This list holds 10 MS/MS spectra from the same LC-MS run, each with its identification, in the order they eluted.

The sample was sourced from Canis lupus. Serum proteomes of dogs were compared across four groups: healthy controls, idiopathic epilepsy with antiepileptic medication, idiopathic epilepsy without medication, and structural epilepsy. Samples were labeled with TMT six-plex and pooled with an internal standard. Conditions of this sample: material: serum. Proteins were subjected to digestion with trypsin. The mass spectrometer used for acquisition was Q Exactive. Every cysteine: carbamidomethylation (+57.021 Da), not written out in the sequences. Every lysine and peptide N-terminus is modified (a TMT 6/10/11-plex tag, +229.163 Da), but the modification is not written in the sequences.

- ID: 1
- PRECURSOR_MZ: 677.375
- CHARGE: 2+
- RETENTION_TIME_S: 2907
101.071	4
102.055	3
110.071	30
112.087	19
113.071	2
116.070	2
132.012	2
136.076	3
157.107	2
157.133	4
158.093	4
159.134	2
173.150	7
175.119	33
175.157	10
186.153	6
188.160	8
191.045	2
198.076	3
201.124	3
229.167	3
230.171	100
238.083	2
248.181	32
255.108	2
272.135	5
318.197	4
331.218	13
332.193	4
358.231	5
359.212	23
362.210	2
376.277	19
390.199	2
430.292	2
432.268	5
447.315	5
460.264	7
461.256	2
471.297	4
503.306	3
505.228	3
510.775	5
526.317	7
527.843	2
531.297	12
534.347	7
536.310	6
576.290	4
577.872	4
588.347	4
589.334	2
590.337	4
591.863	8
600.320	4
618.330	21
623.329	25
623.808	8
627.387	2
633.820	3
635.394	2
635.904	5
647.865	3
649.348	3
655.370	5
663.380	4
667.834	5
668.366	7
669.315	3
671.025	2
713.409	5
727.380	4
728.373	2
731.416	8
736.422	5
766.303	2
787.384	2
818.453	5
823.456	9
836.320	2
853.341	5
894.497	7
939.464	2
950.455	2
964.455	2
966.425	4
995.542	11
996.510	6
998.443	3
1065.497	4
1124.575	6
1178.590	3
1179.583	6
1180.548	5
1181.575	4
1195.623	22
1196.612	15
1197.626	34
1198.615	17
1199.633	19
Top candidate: ETASISCK (0.99)
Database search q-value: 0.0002; Precursor neutral mass: 1352.735 Da
Peak annotations: 230.171 -> cleaved tag, 623.329 -> y3, 359.212 -> b1, 618.330 -> b4, 376.277 -> y1, 331.218 -> a1, 531.297 -> b3, 995.542 -> y7, 823.456 -> y5, 731.416 -> b5, 460.264 -> b2, 668.366 -> prec-H2O^2, 894.497 -> y6, 536.310 -> y2, 432.268 -> a2, 818.453 -> b6, 736.422 -> y4, 713.409 -> b5-H2O, 590.337 -> a4, 600.320 -> b4-H2O, 503.306 -> a3, 102.055 -> imm E

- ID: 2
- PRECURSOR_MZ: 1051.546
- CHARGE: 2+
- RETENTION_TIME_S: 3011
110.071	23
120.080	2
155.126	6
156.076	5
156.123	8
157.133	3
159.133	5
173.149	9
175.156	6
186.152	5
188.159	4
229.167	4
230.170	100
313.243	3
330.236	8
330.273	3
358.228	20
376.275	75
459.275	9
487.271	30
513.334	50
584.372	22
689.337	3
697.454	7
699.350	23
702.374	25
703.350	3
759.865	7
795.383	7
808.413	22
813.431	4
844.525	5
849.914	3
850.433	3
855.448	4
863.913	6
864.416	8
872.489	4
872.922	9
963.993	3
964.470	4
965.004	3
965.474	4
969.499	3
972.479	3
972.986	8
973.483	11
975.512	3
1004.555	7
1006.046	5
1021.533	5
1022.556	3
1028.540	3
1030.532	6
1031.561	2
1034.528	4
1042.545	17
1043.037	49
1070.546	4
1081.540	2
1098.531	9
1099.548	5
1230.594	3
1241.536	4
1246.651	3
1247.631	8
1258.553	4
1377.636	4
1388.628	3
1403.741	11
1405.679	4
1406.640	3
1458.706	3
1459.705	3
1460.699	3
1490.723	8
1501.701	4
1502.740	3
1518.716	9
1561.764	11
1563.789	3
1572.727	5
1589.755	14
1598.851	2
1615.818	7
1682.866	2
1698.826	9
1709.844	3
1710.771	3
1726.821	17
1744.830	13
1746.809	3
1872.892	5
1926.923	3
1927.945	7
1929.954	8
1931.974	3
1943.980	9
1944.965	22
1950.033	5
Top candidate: QEPDRNECFLAHK (0.99)
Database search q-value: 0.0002; Precursor neutral mass: 2101.077 Da
Peak annotations: 230.170 -> cleaved tag, 376.275 -> y1, 513.334 -> y2, 1043.037 -> prec-NH3^2, 487.271 -> b2, 702.374 -> y9^2, 110.071 -> imm H, 699.350 -> b4, 584.372 -> y3, 808.413 -> y11^2, 358.228 -> b1, 1042.545 -> prec-H2O^2, 1726.821 -> b12, 1589.755 -> b11, 1561.764 -> a11, 1403.741 -> y9, 1518.716 -> b10, 1098.531 -> b7, 459.275 -> a2, 1698.826 -> a12, 330.236 -> a1, 1490.723 -> a10, 1247.631 -> y8, 864.416 -> y12-NH3^2, 1615.818 -> y11, 1004.555 -> y6, 795.383 -> b11^2, 697.454 -> y4, 759.865 -> b10^2, 863.913 -> b12^2, 1572.727 -> b11-NH3, 844.525 -> y5, 855.448 -> b5, 1501.701 -> b10-NH3, 1070.546 -> a7, 1258.553 -> b8, 1241.536 -> b8-NH3, 969.499 -> b6, 120.080 -> imm F

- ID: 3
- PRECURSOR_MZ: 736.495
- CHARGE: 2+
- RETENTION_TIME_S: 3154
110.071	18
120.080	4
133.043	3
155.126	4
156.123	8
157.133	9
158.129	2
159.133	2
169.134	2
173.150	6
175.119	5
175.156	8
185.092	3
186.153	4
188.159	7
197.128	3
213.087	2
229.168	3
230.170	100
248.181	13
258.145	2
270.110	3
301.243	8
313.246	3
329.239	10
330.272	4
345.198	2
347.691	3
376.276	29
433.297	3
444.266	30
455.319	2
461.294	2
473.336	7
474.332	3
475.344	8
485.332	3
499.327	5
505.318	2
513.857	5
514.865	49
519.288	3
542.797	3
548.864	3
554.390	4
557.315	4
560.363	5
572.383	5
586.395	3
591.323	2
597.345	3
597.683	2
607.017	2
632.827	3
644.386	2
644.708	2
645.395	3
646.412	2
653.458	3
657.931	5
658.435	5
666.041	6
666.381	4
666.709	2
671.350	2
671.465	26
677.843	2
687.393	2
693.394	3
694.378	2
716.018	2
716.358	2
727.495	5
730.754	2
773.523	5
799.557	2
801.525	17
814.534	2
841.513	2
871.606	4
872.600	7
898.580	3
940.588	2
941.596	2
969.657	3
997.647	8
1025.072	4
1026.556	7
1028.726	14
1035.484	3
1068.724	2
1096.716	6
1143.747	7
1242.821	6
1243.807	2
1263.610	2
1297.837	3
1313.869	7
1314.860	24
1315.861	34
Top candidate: VDKPVVK (0.99)
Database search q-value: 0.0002; Precursor neutral mass: 1470.975 Da
Peak annotations: 230.170 -> cleaved tag, 514.865 -> y5^2, 444.266 -> b2, 376.276 -> y1, 671.465 -> y4, 801.525 -> b3, 1028.726 -> y5, 329.239 -> b1, 475.344 -> y2, 301.243 -> a1, 997.647 -> b5, 1143.747 -> y6, 1096.716 -> b6, 773.523 -> a3, 572.383 -> y6^2, 727.495 -> prec-H2O^2, 499.327 -> b5^2, 554.390 -> internal KPV, 548.864 -> b6^2, 969.657 -> a5, 653.458 -> y4-H2O, 898.580 -> b4, 1068.724 -> a6

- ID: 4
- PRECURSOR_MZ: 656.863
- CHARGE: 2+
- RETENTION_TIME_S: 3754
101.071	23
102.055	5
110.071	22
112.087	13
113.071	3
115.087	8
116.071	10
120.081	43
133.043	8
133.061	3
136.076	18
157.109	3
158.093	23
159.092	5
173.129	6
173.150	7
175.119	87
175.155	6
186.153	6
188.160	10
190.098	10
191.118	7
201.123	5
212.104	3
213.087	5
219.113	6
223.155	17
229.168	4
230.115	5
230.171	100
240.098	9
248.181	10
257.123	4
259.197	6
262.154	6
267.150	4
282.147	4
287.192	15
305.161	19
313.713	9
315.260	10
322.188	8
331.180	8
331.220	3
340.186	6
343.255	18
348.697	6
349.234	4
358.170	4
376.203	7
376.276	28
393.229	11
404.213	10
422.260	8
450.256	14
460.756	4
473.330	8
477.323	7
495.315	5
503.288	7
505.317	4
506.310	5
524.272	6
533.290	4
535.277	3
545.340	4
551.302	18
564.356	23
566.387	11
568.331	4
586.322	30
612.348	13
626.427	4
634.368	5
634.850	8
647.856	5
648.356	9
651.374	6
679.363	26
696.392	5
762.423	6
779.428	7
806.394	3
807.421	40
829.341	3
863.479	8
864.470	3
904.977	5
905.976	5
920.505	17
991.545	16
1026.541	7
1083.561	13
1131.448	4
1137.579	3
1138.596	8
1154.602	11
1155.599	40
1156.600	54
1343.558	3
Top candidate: GYTQQLAFR (0.99)
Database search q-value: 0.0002; Precursor neutral mass: 1311.711 Da
Peak annotations: 230.171 -> cleaved tag, 175.119 -> y1, 120.081 -> imm F, 807.421 -> b5, 679.363 -> b4, 101.071 -> imm Q, 158.093 -> y1-NH3, 305.161 -> y2-NH3, 551.302 -> b3, 136.076 -> imm Y, 920.505 -> b6, 991.545 -> b7, 287.192 -> b1, 450.256 -> b2, 112.087 -> imm R-NH3, 393.229 -> y3, 648.356 -> prec-NH3^2, 322.188 -> y2, 863.479 -> y7, 422.260 -> a2, 779.428 -> a5, 1026.541 -> y8, 762.423 -> y6, 259.197 -> a1, 634.368 -> y5, 647.856 -> prec-H2O^2, 506.310 -> y4, 533.290 -> b3-H2O, 358.170 -> internal TQQ, 157.109 -> y1-H2O

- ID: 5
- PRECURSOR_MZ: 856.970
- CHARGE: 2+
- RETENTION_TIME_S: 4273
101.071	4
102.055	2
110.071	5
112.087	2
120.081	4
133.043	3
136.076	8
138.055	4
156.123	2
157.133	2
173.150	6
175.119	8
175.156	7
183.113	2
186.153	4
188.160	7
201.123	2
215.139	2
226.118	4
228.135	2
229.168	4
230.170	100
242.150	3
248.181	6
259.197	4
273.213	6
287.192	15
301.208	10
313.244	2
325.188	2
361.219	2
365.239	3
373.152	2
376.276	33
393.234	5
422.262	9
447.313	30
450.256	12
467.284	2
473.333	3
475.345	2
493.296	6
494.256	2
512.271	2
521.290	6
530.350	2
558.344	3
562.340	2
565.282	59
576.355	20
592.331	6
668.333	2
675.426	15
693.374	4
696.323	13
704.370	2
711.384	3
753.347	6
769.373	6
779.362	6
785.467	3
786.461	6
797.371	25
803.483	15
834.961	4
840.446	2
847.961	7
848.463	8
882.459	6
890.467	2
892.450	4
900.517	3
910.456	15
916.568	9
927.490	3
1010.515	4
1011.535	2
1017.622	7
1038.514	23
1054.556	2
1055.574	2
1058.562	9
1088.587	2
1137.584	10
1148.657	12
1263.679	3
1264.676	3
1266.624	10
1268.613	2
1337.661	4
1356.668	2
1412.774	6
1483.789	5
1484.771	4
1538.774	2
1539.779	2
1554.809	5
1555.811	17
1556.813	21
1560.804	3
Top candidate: GYDMTIQVEAK (0.99)
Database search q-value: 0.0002; Precursor neutral mass: 1711.925 Da
Peak annotations: 230.170 -> cleaved tag, 565.282 -> b3, 376.276 -> y1, 447.313 -> y2, 797.371 -> b5, 1038.514 -> b7, 576.355 -> y3, 803.483 -> y5, 287.192 -> b1, 910.456 -> b6, 675.426 -> y4, 696.323 -> b4, 1148.657 -> y8, 450.256 -> b2, 1266.624 -> b9, 1137.584 -> b8, 916.568 -> y6, 422.262 -> a2, 136.076 -> imm Y, 848.463 -> prec-NH3^2, 1017.622 -> y7, 847.961 -> prec-H2O^2, 882.459 -> a6, 769.373 -> a5, 779.362 -> b5-H2O, 786.461 -> y5-NH3, 1010.515 -> a7, 1337.661 -> b10, 259.197 -> a1, 892.450 -> b6-H2O, 101.071 -> imm Q, 1264.676 -> y9 iso1, 1263.679 -> y9, 242.150 -> internal IQ, 785.467 -> y5-H2O, 558.344 -> y3-H2O, 228.135 -> internal QV, 668.333 -> a4, 102.055 -> imm E, 215.139 -> internal TI

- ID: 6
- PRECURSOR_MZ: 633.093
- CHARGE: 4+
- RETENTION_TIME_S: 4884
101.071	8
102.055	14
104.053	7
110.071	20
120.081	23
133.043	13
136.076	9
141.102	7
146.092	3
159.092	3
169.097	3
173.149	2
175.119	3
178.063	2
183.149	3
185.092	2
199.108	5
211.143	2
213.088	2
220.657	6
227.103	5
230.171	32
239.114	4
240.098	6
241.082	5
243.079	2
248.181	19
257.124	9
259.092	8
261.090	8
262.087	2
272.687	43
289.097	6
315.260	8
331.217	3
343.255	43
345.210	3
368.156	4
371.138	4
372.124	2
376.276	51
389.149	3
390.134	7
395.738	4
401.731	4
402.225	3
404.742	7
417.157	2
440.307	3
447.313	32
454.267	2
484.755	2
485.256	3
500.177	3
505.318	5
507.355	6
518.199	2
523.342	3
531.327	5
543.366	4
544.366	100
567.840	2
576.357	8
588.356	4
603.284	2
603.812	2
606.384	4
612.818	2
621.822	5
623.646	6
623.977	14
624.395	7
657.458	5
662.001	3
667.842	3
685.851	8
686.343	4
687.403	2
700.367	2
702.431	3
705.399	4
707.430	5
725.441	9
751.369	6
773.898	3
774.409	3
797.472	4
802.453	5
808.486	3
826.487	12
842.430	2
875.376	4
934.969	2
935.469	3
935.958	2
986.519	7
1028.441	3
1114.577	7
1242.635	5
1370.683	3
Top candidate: LPPSTTCQQQMEELLPAK (0.99)
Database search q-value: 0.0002; Precursor neutral mass: 2528.343 Da
Peak annotations: 544.366 -> y3, 376.276 -> y1, 272.687 -> y3^2, 343.255 -> b1, 230.171 -> cleaved tag, 447.313 -> y2, 102.055 -> imm E, 133.043 -> imm C(cam), 826.487 -> b6, 725.441 -> b5, 257.124 -> internal QQ, 101.071 -> imm Q, 259.092 -> internal EE, 261.090 -> internal ME, 315.260 -> a1, 986.519 -> b7, 1114.577 -> b8, 624.395 -> b4, 104.053 -> imm M, 390.134 -> internal MEE, 141.102 -> internal PA-CO, 289.097 -> internal CQ, 241.082 -> internal EE-H2O, 707.430 -> b5-H2O, 1242.635 -> b9, 606.384 -> b4-H2O, 371.138 -> internal QME-H2O, 440.307 -> b2, 1370.683 -> b10, 169.097 -> internal PA, 183.149 -> internal LP-CO, 389.149 -> internal QME, 417.157 -> internal CQQ, 185.092 -> internal PS, 372.124 -> internal MEE-H2O, 211.143 -> internal LP, 262.087 -> internal TC, 243.079 -> internal ME-H2O, 518.199 -> internal TCQQ

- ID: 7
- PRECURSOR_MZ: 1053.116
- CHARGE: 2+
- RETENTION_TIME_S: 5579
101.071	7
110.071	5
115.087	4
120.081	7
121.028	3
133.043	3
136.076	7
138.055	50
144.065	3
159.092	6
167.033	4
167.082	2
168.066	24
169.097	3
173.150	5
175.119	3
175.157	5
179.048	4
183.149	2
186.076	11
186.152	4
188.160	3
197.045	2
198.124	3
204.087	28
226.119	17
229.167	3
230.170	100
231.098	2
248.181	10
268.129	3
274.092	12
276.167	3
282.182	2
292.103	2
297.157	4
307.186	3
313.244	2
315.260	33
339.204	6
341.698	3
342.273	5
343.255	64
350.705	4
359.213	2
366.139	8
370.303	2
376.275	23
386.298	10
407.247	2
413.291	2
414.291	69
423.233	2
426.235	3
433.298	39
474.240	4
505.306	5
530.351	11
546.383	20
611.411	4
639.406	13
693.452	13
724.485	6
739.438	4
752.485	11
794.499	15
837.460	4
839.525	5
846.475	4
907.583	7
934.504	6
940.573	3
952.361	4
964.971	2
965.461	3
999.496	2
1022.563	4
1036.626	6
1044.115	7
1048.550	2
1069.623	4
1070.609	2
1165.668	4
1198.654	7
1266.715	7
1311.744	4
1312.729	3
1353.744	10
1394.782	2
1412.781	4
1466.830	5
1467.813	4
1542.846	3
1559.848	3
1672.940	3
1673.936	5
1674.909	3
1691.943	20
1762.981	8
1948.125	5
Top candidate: IAPQLSTEELTFLGK (0.99)
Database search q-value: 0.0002; Precursor neutral mass: 2104.217 Da
Peak annotations: 230.170 -> cleaved tag, 414.291 -> b2, 343.255 -> b1, 433.298 -> y2, 315.260 -> a1, 376.275 -> y1, 546.383 -> y3, 1691.943 -> y13, 226.119 -> internal PQ, 794.499 -> y5, 639.406 -> b4, 693.452 -> y4, 752.485 -> b5, 1353.744 -> y10, 386.298 -> a2, 1762.981 -> y14, 907.583 -> y6, 101.071 -> imm Q, 1198.654 -> b9, 1266.715 -> y9, 120.081 -> imm F, 1044.115 -> prec-H2O^2, 1036.626 -> y7, 339.204 -> internal PQL, 839.525 -> b6, 1466.830 -> y11, 1673.936 -> y13-H2O, 1311.744 -> b10, 1412.781 -> b11, 846.475 -> y13^2, 297.157 -> internal APQ, 1165.668 -> y8, 611.411 -> a4, 1559.848 -> b12, 169.097 -> internal AP, 426.235 -> internal PQLS, 198.124 -> internal PQ-CO, 1672.940 -> b13, 1674.909 -> y13-NH3, 940.573 -> b7, 1394.782 -> b11-H2O, 231.098 -> internal TE

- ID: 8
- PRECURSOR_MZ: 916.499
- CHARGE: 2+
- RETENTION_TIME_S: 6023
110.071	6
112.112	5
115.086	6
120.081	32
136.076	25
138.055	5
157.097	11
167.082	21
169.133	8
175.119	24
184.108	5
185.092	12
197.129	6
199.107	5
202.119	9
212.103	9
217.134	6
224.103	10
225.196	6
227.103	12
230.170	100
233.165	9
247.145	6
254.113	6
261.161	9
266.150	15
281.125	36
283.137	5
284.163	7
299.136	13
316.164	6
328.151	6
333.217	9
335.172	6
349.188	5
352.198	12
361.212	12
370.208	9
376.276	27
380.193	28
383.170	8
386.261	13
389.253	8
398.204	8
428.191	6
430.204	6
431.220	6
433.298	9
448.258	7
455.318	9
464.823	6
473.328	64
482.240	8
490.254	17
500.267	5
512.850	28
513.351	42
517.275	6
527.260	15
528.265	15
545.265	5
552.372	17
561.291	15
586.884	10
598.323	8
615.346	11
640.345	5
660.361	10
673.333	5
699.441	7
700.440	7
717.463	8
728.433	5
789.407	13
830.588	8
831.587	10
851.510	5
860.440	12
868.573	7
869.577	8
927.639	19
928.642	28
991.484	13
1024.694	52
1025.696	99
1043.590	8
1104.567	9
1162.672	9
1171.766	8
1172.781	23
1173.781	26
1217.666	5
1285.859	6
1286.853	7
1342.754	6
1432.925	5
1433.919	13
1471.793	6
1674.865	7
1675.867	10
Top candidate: MEAVEAMLLPETLR (0.90)
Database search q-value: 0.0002; Precursor neutral mass: 1830.983 Da
Peak annotations: 230.170 -> cleaved tag, 175.119 -> y1, 490.254 -> b2, 561.291 -> b3, 991.484 -> b7, 789.407 -> b5, 860.440 -> b6, 361.212 -> b1, 615.346 -> y5, 660.361 -> b4, 333.217 -> a1, 1104.567 -> b8, 1043.590 -> y9, 598.323 -> y5-NH3, 389.253 -> y3, 1342.754 -> y12, 1471.793 -> y13, 728.433 -> y6, 1217.666 -> b9

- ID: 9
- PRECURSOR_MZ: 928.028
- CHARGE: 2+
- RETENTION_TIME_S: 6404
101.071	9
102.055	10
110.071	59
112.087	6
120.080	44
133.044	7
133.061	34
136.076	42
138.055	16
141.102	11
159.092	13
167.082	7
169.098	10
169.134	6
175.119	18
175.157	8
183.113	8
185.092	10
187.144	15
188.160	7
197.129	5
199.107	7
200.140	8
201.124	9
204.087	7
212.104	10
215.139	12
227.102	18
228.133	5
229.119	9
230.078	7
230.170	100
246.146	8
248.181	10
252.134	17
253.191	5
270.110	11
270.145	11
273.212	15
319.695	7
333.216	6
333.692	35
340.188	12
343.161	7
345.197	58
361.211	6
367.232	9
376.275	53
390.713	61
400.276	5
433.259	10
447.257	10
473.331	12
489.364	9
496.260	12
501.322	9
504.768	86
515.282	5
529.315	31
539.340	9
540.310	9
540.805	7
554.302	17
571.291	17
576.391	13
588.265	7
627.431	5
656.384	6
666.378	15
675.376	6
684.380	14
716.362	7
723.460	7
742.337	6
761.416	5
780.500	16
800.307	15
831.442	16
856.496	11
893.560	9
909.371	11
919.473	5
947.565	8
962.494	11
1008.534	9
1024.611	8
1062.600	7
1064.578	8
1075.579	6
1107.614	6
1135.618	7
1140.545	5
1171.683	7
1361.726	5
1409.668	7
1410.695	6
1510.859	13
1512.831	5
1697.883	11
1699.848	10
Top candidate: DPELFMLGFSLK (0.99)
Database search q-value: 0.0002; Precursor neutral mass: 1854.041 Da
Peak annotations: 230.170 -> cleaved tag, 345.197 -> b1, 376.275 -> y1, 120.080 -> imm F, 571.291 -> b3, 831.442 -> b5, 666.378 -> b4-H2O, 684.380 -> b4, 1510.859 -> y11, 576.391 -> y3, 340.188 -> internal PEL, 962.494 -> b6, 102.055 -> imm E, 893.560 -> y6, 489.364 -> y2, 1024.611 -> y7, 723.460 -> y4, 1171.683 -> y8, 656.384 -> a4, 1075.579 -> b7

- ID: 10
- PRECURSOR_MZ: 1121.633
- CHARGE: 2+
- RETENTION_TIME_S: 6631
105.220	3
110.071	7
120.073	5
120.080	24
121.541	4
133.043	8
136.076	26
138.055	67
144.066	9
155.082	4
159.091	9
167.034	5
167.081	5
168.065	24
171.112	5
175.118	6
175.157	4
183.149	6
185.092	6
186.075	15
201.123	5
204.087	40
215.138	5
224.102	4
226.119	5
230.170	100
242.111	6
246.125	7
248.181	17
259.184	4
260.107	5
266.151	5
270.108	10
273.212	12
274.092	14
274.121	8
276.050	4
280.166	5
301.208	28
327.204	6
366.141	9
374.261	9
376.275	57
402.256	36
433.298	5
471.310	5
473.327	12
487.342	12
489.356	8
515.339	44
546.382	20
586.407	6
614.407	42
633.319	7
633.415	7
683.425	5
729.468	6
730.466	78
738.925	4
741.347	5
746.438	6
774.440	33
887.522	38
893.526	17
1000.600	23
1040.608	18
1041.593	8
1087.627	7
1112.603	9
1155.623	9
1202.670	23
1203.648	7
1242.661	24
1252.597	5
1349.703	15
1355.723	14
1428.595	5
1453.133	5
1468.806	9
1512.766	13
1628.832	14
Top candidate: ATLVCLISDFYPSGLK (0.99)
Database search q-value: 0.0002; Precursor neutral mass: 2241.251 Da
Peak annotations: 230.170 -> cleaved tag, 730.466 -> y5, 376.275 -> y1, 515.339 -> b3, 614.407 -> b4, 887.522 -> b6, 402.256 -> b2, 774.440 -> b5, 301.208 -> b1, 136.076 -> imm Y, 1242.661 -> y9, 120.080 -> imm F, 1000.600 -> b7, 1202.670 -> b9, 546.382 -> y3, 1040.608 -> y7, 893.526 -> y6, 1628.832 -> y12, 1355.723 -> y10, 487.342 -> a3, 273.212 -> a1, 374.261 -> a2, 1468.806 -> y11, 1155.623 -> y8, 489.356 -> y2, 133.043 -> imm C(cam), 274.121 -> internal CL, 246.125 -> internal CL-CO, 633.415 -> y4, 1087.627 -> b8, 746.438 -> a5, 185.092 -> internal PS, 201.123 -> internal IS, 260.107 -> internal VC, 171.112 -> internal GL, 215.138 -> internal TL, 167.081 -> internal PS-H2O